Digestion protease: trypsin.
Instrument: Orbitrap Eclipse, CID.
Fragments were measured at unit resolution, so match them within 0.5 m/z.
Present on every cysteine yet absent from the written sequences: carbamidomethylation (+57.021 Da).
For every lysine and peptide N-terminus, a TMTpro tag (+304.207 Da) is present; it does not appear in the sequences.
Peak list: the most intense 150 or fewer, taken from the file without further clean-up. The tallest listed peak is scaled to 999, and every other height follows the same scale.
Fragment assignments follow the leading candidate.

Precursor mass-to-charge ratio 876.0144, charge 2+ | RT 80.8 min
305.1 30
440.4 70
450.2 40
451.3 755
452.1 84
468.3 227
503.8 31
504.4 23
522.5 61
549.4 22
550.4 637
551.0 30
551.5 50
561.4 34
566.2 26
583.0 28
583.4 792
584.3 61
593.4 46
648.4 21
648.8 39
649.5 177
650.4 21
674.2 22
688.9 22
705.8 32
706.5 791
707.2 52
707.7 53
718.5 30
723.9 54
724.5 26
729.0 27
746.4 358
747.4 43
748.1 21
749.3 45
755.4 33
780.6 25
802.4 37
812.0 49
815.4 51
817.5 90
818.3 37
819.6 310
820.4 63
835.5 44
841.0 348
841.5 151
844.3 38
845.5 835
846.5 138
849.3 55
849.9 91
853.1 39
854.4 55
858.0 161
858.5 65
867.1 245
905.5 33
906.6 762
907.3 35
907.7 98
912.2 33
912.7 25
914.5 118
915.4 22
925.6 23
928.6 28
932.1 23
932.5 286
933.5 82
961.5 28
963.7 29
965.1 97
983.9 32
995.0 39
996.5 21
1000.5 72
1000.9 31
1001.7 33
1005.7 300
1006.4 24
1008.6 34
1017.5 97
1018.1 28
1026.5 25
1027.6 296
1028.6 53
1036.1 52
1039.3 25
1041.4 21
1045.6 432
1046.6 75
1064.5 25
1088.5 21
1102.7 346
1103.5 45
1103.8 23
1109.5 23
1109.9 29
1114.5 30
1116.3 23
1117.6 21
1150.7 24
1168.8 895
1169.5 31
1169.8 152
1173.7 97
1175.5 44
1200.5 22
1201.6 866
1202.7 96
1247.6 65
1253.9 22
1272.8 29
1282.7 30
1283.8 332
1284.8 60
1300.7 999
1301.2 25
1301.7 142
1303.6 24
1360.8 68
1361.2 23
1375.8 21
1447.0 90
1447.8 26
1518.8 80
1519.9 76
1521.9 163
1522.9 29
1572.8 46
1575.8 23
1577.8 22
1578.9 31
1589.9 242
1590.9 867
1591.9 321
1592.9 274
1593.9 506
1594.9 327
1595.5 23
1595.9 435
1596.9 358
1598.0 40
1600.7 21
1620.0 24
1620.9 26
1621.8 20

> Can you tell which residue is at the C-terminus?
That is lysine (K).

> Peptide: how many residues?
Number of residues: 10.

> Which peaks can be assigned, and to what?
451.3 -> y1, 550.4 -> y2, 649.5 -> y3, 706.5 -> y4, 819.6 -> y5, 906.6 -> y6, 1005.7 -> y7, 1168.8 -> y8, 1283.8 -> y9, 468.3 -> b1, 583.4 -> b2, 746.4 -> b3, 845.5 -> b4, 932.5 -> b5, 1045.6 -> b6, 1102.7 -> b7, 1201.6 -> b8, 1300.7 -> b9, 914.5 -> b5-H2O, 1027.6 -> b6-H2O, 1282.7 -> b9-H2O, 440.4 -> a1, 817.5 -> a4, 1173.7 -> a8, 1272.8 -> a9, 867.1 -> precursor-H2O 2+, 452.1 -> y1 iso1, 584.3 -> b2 iso1, 650.4 -> y3 iso1, 747.4 -> b3 iso1, 846.5 -> b4 iso1, 915.4 -> b5-H2O iso1, 933.5 -> b5 iso1, 1028.6 -> b6-H2O iso1, 1046.6 -> b6 iso1, 1202.7 -> b8 iso1, 1284.8 -> y9 iso1

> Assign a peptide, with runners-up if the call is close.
{"YDYVSLGVVK": "near certain, 99%"}

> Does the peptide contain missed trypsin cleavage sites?
No missed sites.